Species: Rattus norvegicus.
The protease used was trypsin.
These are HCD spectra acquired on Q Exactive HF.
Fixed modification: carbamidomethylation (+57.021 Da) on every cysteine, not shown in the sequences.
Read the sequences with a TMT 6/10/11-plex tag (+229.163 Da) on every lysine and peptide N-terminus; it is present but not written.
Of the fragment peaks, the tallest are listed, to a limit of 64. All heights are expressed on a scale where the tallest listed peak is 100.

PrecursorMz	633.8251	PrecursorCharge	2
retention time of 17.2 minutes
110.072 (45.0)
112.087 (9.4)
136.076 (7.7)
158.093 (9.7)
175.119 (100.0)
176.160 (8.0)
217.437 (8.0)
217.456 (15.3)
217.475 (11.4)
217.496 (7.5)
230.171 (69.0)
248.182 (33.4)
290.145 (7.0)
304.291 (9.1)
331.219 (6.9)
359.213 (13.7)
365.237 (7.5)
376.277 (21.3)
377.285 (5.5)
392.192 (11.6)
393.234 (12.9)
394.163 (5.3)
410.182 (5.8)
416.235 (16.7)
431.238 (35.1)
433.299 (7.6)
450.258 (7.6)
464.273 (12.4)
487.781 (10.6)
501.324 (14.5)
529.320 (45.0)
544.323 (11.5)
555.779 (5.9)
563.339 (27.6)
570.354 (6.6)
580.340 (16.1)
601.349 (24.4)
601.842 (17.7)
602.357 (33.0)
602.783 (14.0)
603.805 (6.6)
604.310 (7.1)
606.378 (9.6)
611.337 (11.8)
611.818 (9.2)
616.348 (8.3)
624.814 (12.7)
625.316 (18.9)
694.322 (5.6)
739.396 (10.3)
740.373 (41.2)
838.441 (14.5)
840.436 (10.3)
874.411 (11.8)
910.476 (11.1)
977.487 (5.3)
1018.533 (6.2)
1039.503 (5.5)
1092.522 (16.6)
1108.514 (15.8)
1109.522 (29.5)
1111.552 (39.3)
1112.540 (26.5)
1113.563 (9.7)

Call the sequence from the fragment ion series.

The precursor has m/z 633.8251 and charge 2+, which gives a neutral mass of 1265.636 Da.

y series read C-terminus first; origin at water plus a proton (19.018):
y1 175.119: +156.101 = R
y2 290.145: +115.026 = D
y ion 874.411: +584.266 = an unassigned stretch
End of the y ladder to MH+: 392.23 = Y with the terminal +229.16

b series, read from the N-terminus, beginning at a proton (1.007):
b1 393.234: +392.227 = Y with the terminal +229.16
b2 464.273: +71.039 = A
b3 611.337: +147.064 = F
b4 739.396: +128.059 = Q
b5 840.436: +101.040 = T
b6 977.487: +137.051 = H
b7 1092.522: +115.035 = D
Mass difference, last b ion to MH+ minus H2O: 156.11 = R

The match is YAFQTHDR (calculated mass 1265.636 Da).

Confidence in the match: 99%
What each peak is:
- imm. H, 110.072
- imm. R-NH3, 112.087
- imm. Y, 136.076
- y_1-NH3, 158.093
- y_1, 175.119
- whole tag, 230.171
- y_2, 290.145
- a_1, 365.237
- b_1, 393.234
- y_3-NH3, 410.182
- b_2, 464.273
- b_3, 611.337
- p-H2O++, 624.814
- p-NH3++, 625.316
- b_4, 739.396
- b_5, 840.436
- y_7, 874.411
- b_6, 977.487
- b_7, 1092.522